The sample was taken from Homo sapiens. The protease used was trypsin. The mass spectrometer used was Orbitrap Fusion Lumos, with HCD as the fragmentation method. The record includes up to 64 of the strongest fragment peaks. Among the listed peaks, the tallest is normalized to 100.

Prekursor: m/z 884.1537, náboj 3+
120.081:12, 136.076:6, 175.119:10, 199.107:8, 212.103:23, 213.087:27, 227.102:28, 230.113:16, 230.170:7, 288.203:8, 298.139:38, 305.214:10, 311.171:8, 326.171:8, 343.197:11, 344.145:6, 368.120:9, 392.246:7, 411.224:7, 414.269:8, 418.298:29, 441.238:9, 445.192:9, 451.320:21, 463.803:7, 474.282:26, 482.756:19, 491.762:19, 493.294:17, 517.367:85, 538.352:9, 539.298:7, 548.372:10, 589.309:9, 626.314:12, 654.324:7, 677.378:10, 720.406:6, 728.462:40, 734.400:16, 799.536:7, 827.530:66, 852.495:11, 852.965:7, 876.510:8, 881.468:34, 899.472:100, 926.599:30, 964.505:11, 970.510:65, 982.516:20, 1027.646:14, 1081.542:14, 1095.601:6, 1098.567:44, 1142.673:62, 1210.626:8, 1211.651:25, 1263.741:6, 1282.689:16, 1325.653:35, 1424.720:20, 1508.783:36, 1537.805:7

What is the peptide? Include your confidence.
(tmtpro)-IVPGGVVTDPEALQAPNVDWLR
Match probability: 99%

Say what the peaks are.
175.119 [y1], 199.107 [internal-PE-CO], 212.103 [internal-PN], 213.087 [internal-DP], 227.102 [internal-PE], 288.203 [y2], 298.139 [internal-PEA], 305.214 [tag ion], 311.171 [internal-PNV], 411.224 [internal-PEAL], 418.298 [b1], 441.238 [y7-H2O^2], 474.282 [y3], 517.367 [b2], 589.309 [y4], 728.462 [b5], 799.536 [a6], 827.530 [b6], 881.468 [y7-H2O], 899.472 [y7], 926.599 [b7], 970.510 [y8], 1027.646 [b8], 1081.542 [y9-NH3], 1098.567 [y9], 1142.673 [b9], 1211.651 [y10], 1282.689 [y11], 1508.783 [y13]

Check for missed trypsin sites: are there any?
Missed sites: 0.

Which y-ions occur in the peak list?
y1, y2, y3, y4, y7, y8, y9, y10, y11 and y13.